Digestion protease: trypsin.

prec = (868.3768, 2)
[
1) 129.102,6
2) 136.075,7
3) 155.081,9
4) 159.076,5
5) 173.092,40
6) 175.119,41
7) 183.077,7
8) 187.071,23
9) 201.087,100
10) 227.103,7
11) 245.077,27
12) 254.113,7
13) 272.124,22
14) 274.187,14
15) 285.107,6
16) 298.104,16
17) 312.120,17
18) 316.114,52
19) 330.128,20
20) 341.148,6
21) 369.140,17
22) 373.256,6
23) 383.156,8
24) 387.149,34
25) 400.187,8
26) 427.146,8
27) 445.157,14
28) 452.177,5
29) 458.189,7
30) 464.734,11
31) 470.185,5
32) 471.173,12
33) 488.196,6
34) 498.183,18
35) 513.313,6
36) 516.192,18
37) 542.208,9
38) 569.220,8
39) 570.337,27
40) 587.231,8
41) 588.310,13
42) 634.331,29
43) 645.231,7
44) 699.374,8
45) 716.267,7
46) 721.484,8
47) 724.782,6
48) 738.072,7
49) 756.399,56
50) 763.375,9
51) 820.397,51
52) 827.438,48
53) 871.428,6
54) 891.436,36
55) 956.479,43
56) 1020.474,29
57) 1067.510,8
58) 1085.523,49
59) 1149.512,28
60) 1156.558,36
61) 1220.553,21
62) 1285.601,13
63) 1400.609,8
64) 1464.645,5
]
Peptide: AEADEAEEAGEGGM[Oxidation]VVR
Assignment confidence: 99%
Mods: oxidation on M14 | Elemental formula: C68H110N20O31S | Matched intensity: 85% | Cleavages seen: 13 of 16 | From protein: CBM21 domain-containing protein (PTSG_01115, F2U0V0) | Location: 136-152 | Organism: Salpingoeca rosetta | Order not shown by the fragments: A1-E2, G12-M14
Ions assigned:
159.076  int(AD-CO)
173.092  a2
175.119  y1
183.077  b2-H2O
187.071  int(AD)
201.087  b2
245.077  int(DE)
254.113  b3-H2O
272.124  b3
274.187  y2
298.104  int(EAD-H2O)
312.120  int(EAE-H2O)
316.114  int(EAD)
330.128  int(EAE)
369.140  b4-H2O
373.256  y3
387.149  b4
445.157  int(EADE)
488.196  a5
498.183  b5-H2O
513.313  y5-CH4SO
516.192  b5
569.220  b6-H2O
570.337  y6-CH4SO
587.231  b6
634.331  y6
699.374  y7-CH4SO
716.267  b7
756.399  y8-CH4SO
763.375  y7
820.397  y8
827.438  y9-CH4SO
891.436  y9
956.479  y10-CH4SO
1020.474  y10
1085.523  y11-CH4SO
1149.512  y11
1156.558  y12-CH4SO
1220.553  y12
1285.601  y13-CH4SO